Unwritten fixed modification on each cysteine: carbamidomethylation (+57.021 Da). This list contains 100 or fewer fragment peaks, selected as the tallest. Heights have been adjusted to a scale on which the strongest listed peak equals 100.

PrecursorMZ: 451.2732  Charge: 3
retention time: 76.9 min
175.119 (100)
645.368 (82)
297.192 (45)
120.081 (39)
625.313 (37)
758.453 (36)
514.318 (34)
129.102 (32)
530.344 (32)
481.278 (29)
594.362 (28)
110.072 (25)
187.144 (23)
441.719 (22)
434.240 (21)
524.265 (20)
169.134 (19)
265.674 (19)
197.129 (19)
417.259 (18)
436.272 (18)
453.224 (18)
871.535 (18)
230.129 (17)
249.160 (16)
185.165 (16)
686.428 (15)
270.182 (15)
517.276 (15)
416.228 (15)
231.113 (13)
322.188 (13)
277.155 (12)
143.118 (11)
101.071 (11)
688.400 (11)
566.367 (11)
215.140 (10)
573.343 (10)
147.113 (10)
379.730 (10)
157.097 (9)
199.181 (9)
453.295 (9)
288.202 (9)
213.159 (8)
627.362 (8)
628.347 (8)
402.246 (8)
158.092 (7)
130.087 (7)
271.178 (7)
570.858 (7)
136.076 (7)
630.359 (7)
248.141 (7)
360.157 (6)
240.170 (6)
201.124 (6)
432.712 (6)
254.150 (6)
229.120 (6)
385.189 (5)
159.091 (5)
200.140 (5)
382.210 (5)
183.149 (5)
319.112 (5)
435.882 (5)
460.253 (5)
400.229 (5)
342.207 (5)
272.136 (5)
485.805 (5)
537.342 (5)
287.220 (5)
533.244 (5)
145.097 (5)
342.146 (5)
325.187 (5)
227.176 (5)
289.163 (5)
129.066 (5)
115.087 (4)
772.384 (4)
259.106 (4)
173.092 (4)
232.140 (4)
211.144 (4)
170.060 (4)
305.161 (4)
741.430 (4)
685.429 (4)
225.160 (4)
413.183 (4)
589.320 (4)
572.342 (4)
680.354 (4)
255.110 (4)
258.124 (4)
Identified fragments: 101.071 -> a2; 129.066 -> b2; 129.102 -> y1-H2O; 130.087 -> y1-NH3; 147.113 -> y1; 254.150 -> internal T[Dehydrated]IG; 265.674 -> y4++; 270.182 -> internal IGV; 297.192 -> a4; 325.187 -> b4; 379.730 -> y6++; 382.210 -> b5; 400.229 -> y3-NH3; 417.259 -> y3; 436.272 -> y7++; 481.278 -> b6; 485.805 -> y8++; 514.318 -> y9++; 530.344 -> y4; 566.367 -> a7; 570.858 -> y10++; 594.362 -> b7; 627.362 -> y5-H2O; 628.347 -> y5-NH3; 645.368 -> y5; 741.430 -> y6-NH3; 758.453 -> y6; 871.535 -> y7
Proposed peptides: {"GAT[Dehydrated]IGVLLDLNRK": "good"}
PTMs: dehydration on T3 | Elemental formula: C60H106N18O17 | Calculated monoisotopic mass: 1350.7983 Da | Precursor error: -0.4 ppm | Intensity explained: 40% | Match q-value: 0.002

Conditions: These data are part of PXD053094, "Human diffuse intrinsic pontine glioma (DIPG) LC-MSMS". The sample analysed here came from Homo sapiens. The sample: material: anti-Flag immunoprecipitate from whole-cell lysate; extract: Flag affinity pull-down, SDS-PAGE gel bands. Digestion: trypsin. Instrument and fragmentation method: Q Exactive HF, HCD.